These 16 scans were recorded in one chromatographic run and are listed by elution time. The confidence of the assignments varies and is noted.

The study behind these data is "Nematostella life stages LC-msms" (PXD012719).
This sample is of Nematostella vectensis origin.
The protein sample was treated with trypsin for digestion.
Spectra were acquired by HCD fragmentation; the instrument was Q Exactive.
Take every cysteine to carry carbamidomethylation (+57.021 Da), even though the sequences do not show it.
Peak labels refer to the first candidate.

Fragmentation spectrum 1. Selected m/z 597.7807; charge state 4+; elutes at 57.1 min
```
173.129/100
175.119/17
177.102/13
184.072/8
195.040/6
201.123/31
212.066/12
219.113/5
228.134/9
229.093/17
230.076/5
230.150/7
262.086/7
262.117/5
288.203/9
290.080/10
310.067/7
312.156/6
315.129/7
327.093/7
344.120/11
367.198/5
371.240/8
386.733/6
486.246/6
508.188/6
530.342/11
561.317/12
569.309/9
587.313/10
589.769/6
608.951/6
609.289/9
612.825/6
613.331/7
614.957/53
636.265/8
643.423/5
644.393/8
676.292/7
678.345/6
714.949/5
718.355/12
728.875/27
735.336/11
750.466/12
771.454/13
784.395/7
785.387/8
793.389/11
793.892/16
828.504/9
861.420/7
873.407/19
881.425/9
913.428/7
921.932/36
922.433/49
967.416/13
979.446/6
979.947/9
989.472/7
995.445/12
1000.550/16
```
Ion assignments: 175.119: y1 +R; 530.342: y4 +NIK; 828.504: y7 +ALN; 1000.550: y9 +GD; 569.309: y10(2+) +H; 612.825: y11(2+) +S; 678.345: y12(2+) +M; 728.875: y13(2+) +T; 486.246: y13(3+); 793.389: y14(2+) +E; 873.407: y15(2+) +C; 921.932: y16(2+) +P; 614.957: y16(3+); 979.446: y17(2+) +D; 201.123: b2 +SI; 173.129: a2; 228.134: internal IN; 229.093: internal NN; 230.076: internal ND; 262.086: internal CE-CO; 290.080: internal CE; 344.120: internal NND; 613.331: y11(2+) 13C; 793.892: y14(2+) 13C; 922.433: y16(2+) 13C; 979.947: y17(2+) 13C
Assignment: SINNDPCETMSHGDALNNIKR picked at isotope +2, highly likely, 95%
Formula: C95H156N32O36S2

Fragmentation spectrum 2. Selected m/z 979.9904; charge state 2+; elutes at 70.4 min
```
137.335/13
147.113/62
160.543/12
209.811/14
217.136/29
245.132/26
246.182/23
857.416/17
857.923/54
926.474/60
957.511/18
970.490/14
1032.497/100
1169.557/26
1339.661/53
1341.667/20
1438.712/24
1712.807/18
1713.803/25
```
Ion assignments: 147.113: y1 +K; 246.182: y2 +V; 1032.497: y9; 1169.557: y10 +H; 1339.661: y12 +GI; 1438.712: y13 +V; 857.416: y16(2+) +SST; 245.132: b2 +ML; 926.474: b9; 1712.807: b16; 217.136: a2; 970.490: precursor-H2O(2+); 857.923: y16(2+) 13C; 1713.803: b16 13C
Assignment: MLSSTVGIHPTCAEEVVK picked at isotope +1, highly likely, 90%
Formula: C83H140N22O28S2

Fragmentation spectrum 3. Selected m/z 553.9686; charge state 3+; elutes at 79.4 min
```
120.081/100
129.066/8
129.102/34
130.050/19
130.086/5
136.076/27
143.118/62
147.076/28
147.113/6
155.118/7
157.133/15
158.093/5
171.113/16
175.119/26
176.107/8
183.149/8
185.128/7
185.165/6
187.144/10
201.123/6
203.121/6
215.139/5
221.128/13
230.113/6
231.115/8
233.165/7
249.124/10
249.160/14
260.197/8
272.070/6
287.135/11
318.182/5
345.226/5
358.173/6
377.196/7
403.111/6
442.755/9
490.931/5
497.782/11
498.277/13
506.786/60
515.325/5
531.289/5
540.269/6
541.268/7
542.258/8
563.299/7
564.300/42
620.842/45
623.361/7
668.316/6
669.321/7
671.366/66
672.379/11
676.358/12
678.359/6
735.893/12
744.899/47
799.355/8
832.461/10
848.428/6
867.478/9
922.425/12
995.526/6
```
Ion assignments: 175.119: y1 +R; 442.755: y8(2+); 506.786: y9(2+) +Q; 564.300: y10(2+) +D; 620.842: y11(2+) +I; 671.366: y12(2+) +T; 744.899: y13(2+) +F; 171.113: b2 +GL; 318.182: b3 +F; 158.093: y1-NH3; 867.478: y8-NH3; 497.782: y9-H2O(2+); 498.277: y9-NH3(2+); 735.893: y13-H2O(2+); 143.118: a2; 187.144: internal TI-CO; 215.139: internal TI; 221.128: internal FT-CO; 231.115: internal FT-H2O; 249.124: internal FT; 287.135: internal NTA; 120.081: F immonium
Assignment: GLFTIDQPLRGNTAR picked at isotope +1, almost certain, 99%
Formula: C72H119N23O22

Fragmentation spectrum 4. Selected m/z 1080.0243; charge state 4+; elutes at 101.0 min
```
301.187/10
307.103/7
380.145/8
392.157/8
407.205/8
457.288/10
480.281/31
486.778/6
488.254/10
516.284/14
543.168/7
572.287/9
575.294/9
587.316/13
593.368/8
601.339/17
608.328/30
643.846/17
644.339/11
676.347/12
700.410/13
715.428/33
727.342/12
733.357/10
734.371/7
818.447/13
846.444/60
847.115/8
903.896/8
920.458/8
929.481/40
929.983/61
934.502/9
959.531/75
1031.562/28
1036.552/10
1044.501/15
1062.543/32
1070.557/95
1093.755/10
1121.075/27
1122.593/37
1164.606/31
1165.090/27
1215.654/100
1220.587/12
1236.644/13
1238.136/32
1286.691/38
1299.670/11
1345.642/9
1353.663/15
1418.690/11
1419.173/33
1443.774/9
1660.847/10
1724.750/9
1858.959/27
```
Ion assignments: 301.187: y3 +PGK; 457.288: y4 +R; 934.502: y8; 1031.562: y9 +P; 516.284: y9(2+); 1215.654: y11 +PS; 608.328: y11(2+); 1286.691: y12 +A; 643.846: y12(2+); 929.481: y18(2+); 1070.557: y21(2+) +PGQ; 1121.075: y22(2+) +T; 1164.606: y23(2+) +S; 1238.136: y24(2+) +F; 1418.690: y27(2+) +MDD; 407.205: b3 +YRS; 575.294: b5 +PA; 676.347: b6 +T; 733.357: b7 +G; 846.444: b8 +I; 959.531: b9 +I; 1122.593: b10 +Y; 1236.644: b11 +N; 818.447: a8; 392.157: internal YNN; 572.287: internal PNGFGV; 929.983: y18(2+) 13C
Assignment: YRSPATGIIYNNQMDDFSTPGQPNGFGVAPSPSNYIRPGK picked at isotope +3, highly likely, 90%
Formula: C191H285N53O60S

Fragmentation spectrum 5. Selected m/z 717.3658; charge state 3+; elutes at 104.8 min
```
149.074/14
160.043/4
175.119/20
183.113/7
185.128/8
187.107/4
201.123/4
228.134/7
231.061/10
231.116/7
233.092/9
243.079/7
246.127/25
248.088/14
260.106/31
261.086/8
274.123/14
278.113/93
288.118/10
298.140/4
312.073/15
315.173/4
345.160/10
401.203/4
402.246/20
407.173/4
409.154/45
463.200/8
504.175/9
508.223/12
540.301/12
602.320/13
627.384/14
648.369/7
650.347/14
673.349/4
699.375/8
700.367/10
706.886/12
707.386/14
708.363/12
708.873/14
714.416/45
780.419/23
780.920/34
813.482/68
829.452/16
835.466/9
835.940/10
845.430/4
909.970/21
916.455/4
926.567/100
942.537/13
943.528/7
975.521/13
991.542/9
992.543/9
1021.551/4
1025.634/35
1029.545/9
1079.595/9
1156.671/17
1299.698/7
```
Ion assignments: 248.088: y2 +ND; 187.107: b2 +VS; 975.521: b9; 708.363: b15(2+); 231.061: y2-NH3; 504.175: y4-NH3; 298.140: b3-H2O; 700.367: b7-H2O; 699.375: b15-H2O(2+)
Assignment: VSEALFATRPGSGAALVCLND picked at isotope +2, about even, 60%

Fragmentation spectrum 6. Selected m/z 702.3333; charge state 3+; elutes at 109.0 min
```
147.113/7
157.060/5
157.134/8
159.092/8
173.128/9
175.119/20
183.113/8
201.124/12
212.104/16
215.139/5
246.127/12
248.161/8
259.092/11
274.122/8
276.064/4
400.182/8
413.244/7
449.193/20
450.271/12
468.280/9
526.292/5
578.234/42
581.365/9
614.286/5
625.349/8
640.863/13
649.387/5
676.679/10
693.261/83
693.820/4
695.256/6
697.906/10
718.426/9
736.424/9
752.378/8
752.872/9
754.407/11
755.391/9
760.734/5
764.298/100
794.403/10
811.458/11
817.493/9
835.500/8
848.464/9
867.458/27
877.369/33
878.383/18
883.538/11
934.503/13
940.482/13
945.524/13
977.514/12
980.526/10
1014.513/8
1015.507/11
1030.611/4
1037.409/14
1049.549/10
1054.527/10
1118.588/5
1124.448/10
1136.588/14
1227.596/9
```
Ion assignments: 175.119: y1 +R; 449.193: y3 +CN; 578.234: y4 +E; 693.261: y5 +D; 764.298: y6 +A; 877.369: y7 +L; 1037.409: y8 +C; 1124.448: y9 +S; 468.280: b5; 581.365: b6 +L; 867.458: b9 +NGD; 980.526: b10 +L; 1227.596: b12 +SC; 450.271: b5-H2O; 1049.549: b11-H2O; 173.128: internal SI-CO; 183.113: internal SI-H2O; 201.124: internal SI; 246.127: internal CL-CO; 274.122: internal CL; 400.182: internal LNGD
Assignment: IGPSILNGDLSCLADECNR picked at isotope +1, almost certain, 99%
Formula: C85H142N26O32S2

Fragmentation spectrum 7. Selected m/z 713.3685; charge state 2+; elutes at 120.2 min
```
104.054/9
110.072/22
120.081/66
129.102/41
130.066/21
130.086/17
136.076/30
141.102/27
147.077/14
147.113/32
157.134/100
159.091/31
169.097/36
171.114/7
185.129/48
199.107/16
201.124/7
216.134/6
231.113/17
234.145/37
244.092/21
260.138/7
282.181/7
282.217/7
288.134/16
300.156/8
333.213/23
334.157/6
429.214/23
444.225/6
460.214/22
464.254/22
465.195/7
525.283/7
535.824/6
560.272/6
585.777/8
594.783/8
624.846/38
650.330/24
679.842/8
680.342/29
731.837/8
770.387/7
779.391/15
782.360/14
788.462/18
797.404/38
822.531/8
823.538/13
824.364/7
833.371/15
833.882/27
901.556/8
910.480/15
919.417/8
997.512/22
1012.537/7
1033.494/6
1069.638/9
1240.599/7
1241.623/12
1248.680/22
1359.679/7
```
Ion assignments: 147.113: y1 +K; 234.145: y2 +S; 333.213: y3 +V; 464.254: y4 +M; 650.330: y5 +W; 797.404: y6 +F; 910.480: y7 +I; 997.512: y8 +S; 1240.599: y10 +DQ; 185.129: b2 +AL; 300.156: b3 +D; 129.102: y1-H2O; 130.086: y1-NH3; 216.134: y2-H2O; 779.391: y6-H2O; 157.134: a2; 201.124: internal SI; 244.092: internal DQ; 334.157: internal FW; 465.195: internal FWM; 104.054: M immonium; 120.081: F immonium; 159.091: W immonium
Assignment: ALDQSIFWMVSK picked at isotope +1, almost certain, 99%
Formula: C66H101N15O18S

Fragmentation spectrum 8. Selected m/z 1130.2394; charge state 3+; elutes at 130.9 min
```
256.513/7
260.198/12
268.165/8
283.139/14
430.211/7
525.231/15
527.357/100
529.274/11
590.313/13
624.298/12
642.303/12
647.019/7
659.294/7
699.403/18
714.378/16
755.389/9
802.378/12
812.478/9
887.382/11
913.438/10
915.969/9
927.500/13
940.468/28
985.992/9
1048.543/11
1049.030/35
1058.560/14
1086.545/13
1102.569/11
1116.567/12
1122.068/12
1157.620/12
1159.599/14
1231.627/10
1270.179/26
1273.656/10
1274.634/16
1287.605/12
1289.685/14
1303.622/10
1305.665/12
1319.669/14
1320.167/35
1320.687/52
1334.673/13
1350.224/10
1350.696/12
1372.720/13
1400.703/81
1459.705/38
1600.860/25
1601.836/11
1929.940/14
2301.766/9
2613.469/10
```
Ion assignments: 260.198: y2 +LK; 527.357: y5 +PAV; 699.403: y7 +GD; 812.478: y8 +I; 927.500: y9 +D; 1058.560: y10 +M; 1159.599: y11 +T; 1273.656: y12 +N; 1459.705: y13 +W; 714.378: b6; 940.468: b8 +PE; 1287.605: b11 +PYS; 1400.703: b12 +L; 985.992: y18-NH3(2+); 1049.030: b18-H2O(2+); 268.165: internal PAV; 283.139: internal PQG; 430.211: internal PQGF; 529.274: internal PQGFV
Assignment: SVEEIRPEPYSLPQGFVWNTMDIGDPAVLK picked at isotope +1, highly likely, 85%
Formula: C154H235N37O47S

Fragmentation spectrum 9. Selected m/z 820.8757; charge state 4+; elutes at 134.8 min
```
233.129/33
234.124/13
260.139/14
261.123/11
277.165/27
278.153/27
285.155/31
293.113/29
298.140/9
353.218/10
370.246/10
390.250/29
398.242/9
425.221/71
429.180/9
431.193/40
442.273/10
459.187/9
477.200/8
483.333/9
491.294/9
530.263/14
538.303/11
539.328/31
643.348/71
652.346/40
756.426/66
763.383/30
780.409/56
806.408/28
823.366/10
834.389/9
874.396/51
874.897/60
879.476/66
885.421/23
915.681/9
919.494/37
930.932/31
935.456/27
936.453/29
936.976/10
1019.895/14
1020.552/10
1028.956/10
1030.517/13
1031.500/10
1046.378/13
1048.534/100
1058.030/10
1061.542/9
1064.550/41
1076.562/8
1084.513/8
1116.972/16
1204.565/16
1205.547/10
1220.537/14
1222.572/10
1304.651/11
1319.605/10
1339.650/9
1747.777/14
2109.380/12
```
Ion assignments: 278.153: y2 +MK; 425.221: y3 +F; 538.303: y4 +I; 652.346: y5 +N; 780.409: y6 +Q; 879.476: y7 +V; 1064.550: y9 +GQ; 643.348: b6; 756.426: b7 +L; 919.494: b8 +Y; 1048.534: b9 +E; 261.123: y2-NH3; 763.383: y6-NH3; 1030.517: b9-H2O; 285.155: internal GQV; 293.113: internal YE; 431.193: internal PAFD; 477.200: internal EPYS; 530.263: internal PAFDV
Assignment: IPAFDVLYEPYSEACGENCGQVQNIFMK picked at isotope +1, more likely than not, 75% or IPAFDVLYEPYSEACGEN(+0.98)CGQVQNIFMK, less likely, 15%
Deamidation and a 13C precursor both add about 1 Da.

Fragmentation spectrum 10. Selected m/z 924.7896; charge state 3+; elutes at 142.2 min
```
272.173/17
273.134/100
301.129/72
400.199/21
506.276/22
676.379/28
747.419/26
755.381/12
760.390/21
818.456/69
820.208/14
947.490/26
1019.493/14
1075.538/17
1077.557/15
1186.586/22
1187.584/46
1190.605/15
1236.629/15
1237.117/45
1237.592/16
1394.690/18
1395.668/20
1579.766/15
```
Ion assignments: 506.276: y4; 676.379: y6 +AV; 747.419: y7 +A; 818.456: y8 +A; 947.490: y9 +E; 1075.538: y10 +Q; 1190.605: y11 +D; 1394.690: y13 +GF; 1186.586: y23(2+); 301.129: b2 +NW; 400.199: b3 +V; 273.134: a2
Assignment: NWVDASNVGHIALGFDQEAAAVLMSR picked at isotope +1, highly likely, 85%
Formula: C121H187N35O38S

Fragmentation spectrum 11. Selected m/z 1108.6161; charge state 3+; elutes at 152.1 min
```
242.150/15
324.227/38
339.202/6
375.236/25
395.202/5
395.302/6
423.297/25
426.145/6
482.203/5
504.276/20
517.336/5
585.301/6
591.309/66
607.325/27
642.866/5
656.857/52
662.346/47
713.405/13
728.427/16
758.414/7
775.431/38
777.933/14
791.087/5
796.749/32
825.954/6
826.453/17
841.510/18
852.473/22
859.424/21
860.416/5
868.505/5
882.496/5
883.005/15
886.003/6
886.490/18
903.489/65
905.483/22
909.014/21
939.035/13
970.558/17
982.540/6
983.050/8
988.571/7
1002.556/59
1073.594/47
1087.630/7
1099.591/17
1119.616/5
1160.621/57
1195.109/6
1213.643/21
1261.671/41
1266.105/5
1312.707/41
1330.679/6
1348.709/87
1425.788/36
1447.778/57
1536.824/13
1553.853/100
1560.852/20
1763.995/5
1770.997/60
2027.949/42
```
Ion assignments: 375.236: y3 +TVR; 504.276: y4 +E; 591.309: y5 +S; 662.346: y6 +A; 775.431: y7 +L; 903.489: y8 +Q; 1002.556: y9 +V; 1073.594: y10 +A; 1160.621: y11 +S; 1261.671: y12 +T; 1348.709: y13 +S; 1447.778: y14 +V; 1560.852: y15 +L; 1770.997: y17 +PL; 886.003: y17(2+); 728.427: b7; 841.510: b8 +L; 970.558: b9 +E; 1099.591: b10 +E; 1213.643: b11 +N; 607.325: b11(2+); 1312.707: b12 +V; 656.857: b12(2+); 1425.788: b13 +L; 713.405: b13(2+); 1553.853: b14 +Q; 825.954: b15(2+) +P; 1763.995: b16 +L; 882.496: b16(2+); 939.035: b17(2+) +L; 988.571: b18(2+) +V; 758.414: y7-NH3; 1330.679: y13-H2O; 242.150: b5-H2O(2+); 1536.824: b14-NH3; 324.227: internal PLL; 339.202: internal LQP; 423.297: internal PLLV
Assignment: K(+14.02)GTVTNILEENVLQPLLVSTSAVQLASETVR, more likely than not, 80%

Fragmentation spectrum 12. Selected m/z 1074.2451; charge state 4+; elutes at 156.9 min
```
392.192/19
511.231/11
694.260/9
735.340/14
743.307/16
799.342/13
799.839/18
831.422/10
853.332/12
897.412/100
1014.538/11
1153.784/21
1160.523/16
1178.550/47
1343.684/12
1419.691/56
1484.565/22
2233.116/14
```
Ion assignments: 897.412: y9; 1419.691: y14; 1484.565: b12
Assignment: YFSDENIEEENNLVPEVSNTGFQFAPPQSIPATGFNFGS picked at isotope +1, about even, 55%

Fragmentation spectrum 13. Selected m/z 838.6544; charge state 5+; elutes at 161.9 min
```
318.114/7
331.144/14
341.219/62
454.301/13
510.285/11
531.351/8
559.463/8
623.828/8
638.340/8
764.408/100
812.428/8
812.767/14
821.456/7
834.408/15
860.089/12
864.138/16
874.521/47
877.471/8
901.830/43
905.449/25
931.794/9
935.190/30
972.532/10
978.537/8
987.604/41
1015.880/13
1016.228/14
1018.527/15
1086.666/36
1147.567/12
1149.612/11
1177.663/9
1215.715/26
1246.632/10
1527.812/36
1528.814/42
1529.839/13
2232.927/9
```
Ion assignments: 834.408: y6; 905.449: y7 +A; 1018.527: y8 +L; 1147.567: y9 +E; 1246.632: y10 +V; 623.828: y10(2+); 1527.812: y13 +PAI; 764.408: y13(2+); 864.138: y23(3+); 901.830: y24(3+) +I; 341.219: b3 +LNI; 454.301: b4 +I; 812.428: y14-NH3(2+); 638.340: b6-NH3; 1528.814: y13 13C
Assignment: LNIISNLDCVNQVIGVHQLSQSLLPAIVELAEDTKWR picked at isotope +3, more likely than not, 75% or LNIISN(+0.98)LDCVNQVIGVHQLSQSLLPAIVELAEDTKWR picked at isotope +2, less likely, 5%
Deamidation and a 13C precursor both add about 1 Da.

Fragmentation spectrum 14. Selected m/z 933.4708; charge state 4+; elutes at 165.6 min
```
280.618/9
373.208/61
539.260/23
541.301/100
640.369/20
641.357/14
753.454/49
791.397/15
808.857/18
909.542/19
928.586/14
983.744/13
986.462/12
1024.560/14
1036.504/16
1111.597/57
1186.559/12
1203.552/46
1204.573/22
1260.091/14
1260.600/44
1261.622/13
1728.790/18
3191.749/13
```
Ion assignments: 373.208: y3 +PEK; 541.301: y5 +PA; 640.369: y6 +V; 753.454: y7 +I; 909.542: y9 +GV; 1024.560: y10 +D; 1111.597: y11 +S; 539.260: b6; 1728.790: b17; 986.462: b19(2+) +KD; 1203.552: b23(2+); 1260.091: b24(2+) +L; 1260.600: b24(2+) 13C
Assignment: SSGAHVPDSFDSLSEVIKDVYDGLVSDGVIVPAPEK picked at isotope +2, highly likely, 90%
Formula: C165H258N40O58

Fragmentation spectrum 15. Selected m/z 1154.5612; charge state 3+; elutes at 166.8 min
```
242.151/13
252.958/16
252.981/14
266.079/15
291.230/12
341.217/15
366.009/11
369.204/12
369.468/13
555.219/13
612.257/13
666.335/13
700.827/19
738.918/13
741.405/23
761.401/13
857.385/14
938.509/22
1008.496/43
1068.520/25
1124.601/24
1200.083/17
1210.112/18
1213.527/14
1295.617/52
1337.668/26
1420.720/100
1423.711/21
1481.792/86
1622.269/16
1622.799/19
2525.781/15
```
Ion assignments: 369.204: y3 +GHR; 938.509: y9; 1124.601: y10 +W; 1481.792: y13 +PFI; 741.405: y13(2+); 857.385: b9; 555.219: b6-H2O
Assignment: MEPAGSQGVWGLDDFQ(+0.98)FLPFIWGSAQLIGHR picked at isotope +1, less likely, 35% or MEPAGSQGVWGLDDFQFLPFIWGSAQLIGHR picked at isotope +2, less likely, 20%
Deamidation and a 13C precursor both add about 1 Da.

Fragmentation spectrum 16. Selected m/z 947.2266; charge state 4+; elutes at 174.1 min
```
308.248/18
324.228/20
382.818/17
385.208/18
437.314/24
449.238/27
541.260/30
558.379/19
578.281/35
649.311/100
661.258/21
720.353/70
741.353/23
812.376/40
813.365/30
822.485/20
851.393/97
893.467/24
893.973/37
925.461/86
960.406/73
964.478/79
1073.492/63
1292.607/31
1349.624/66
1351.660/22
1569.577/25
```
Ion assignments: 449.238: y5; 578.281: y6 +E; 649.311: y7 +A; 720.353: y8 +A; 851.393: y9 +M; 964.478: y10 +L; 1292.607: y14; 1349.624: y15 +G; 893.467: y19(2+); 661.258: b6; 960.406: b8 +WL; 1073.492: b9 +L; 324.228: internal LLP; 385.208: internal AEAI; 437.314: internal IPLI; 541.260: internal PTDVQ; 893.973: y19(2+) 13C
Assignment: AVEDMDWLLPTDVQAEAIPLILGGGDVLMAAETGSGK picked at isotope +3, more likely than not, 75% or AVEDMDWLLPTDVQ(+0.98)AEAIPLILGGGDVLMAAETGSGK picked at isotope +2, less likely, 10%
Deamidation and a 13C precursor both add about 1 Da.